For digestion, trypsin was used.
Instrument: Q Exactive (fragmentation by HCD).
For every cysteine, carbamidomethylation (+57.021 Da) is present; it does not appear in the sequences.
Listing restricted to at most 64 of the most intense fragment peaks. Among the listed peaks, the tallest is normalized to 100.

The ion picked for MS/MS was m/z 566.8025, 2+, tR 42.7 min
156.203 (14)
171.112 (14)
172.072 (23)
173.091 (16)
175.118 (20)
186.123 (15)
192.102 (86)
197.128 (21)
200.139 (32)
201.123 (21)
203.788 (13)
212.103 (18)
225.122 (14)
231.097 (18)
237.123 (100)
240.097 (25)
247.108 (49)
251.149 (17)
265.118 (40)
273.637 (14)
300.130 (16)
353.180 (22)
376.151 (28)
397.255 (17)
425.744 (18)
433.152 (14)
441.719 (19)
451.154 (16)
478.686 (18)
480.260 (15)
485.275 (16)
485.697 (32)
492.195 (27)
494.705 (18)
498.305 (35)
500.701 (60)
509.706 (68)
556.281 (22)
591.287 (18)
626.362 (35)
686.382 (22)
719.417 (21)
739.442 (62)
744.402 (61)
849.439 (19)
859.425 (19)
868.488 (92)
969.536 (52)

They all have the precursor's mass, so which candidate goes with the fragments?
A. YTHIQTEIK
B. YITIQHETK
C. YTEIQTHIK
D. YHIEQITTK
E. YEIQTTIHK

YTEIQTHIK, candidate C.

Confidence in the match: firm, 99%
Labelled peaks: [(397.255, "y3"), (498.305, "y4"), (626.362, "y5"), (739.442, "y6"), (868.488, "y7"), (969.536, "y8"), (485.275, "y8^2+"), (265.118, "b2"), (425.744, "y7-H2O^2+"), (247.108, "b2-H2O"), (376.151, "b3-H2O"), (237.123, "a2"), (480.260, "int(IQTH)")]